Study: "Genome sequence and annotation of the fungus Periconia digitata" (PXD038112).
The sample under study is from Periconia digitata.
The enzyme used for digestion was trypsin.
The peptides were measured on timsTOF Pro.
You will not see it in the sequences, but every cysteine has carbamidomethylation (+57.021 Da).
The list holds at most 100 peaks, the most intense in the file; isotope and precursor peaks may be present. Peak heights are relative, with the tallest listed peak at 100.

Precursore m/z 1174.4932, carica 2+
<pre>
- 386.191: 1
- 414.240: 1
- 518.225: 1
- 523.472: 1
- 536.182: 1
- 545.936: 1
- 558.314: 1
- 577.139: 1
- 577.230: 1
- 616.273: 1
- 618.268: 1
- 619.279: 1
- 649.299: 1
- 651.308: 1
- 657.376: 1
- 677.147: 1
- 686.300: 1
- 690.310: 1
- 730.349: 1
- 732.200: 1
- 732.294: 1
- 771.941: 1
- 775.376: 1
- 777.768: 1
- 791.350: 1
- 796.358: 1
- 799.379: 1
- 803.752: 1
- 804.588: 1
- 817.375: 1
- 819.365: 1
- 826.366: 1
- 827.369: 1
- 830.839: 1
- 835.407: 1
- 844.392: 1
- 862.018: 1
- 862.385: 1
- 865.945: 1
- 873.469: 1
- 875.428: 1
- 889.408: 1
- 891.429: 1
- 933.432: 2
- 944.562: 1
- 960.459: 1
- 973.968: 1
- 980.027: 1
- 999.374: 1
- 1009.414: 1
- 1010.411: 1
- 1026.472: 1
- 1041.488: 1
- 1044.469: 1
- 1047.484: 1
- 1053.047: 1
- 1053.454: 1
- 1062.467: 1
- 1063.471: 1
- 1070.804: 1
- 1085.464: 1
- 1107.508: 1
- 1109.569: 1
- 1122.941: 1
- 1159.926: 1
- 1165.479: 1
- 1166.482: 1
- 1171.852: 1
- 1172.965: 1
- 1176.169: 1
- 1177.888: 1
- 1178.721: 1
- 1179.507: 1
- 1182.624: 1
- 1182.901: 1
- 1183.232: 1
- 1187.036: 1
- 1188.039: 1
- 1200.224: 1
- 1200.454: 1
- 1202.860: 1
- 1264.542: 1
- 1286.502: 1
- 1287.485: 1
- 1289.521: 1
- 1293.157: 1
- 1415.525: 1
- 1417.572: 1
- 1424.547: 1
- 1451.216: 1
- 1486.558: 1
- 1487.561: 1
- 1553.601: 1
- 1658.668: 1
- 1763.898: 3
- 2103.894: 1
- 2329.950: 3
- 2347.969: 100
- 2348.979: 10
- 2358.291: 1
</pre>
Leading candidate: MLSADTATAAESDCQFLCGGDK (highly likely)
Modifications: only the fixed ones
Formula: C94H150N26O38S3
Error: -2.0 ppm
Protein match: Uncharacterized protein (PDIGIT_LOCUS7240, A0A9W4UDH1)
Organism: Periconia digitata
Measured neutral mass: 2346.972 Da
Termini: one end was not made by the enzyme
Order taken from the database: M1-L2, S3-D5, S12-D13, L17-K22
Peaks accounted for: 518.23: b5 | 619.28: b6 | 649.30: y6 | 690.31: b7 | 791.35: b8 | 796.36: y7 | 844.39: b9-H2O | 862.39: b9 | 933.43: b10 | 1044.47: b11-H2O | 1062.47: b11 | 1165.48: precursor-H2O++ | 1264.54: b13 | 1286.50: y11 | 1415.53: y12 | 1424.55: b14 | 1486.56: y13 | 1487.56: y13 isotope | 1658.67: y15 | 2103.89: y20 | 2347.97: precursor | 2348.98: precursor isotope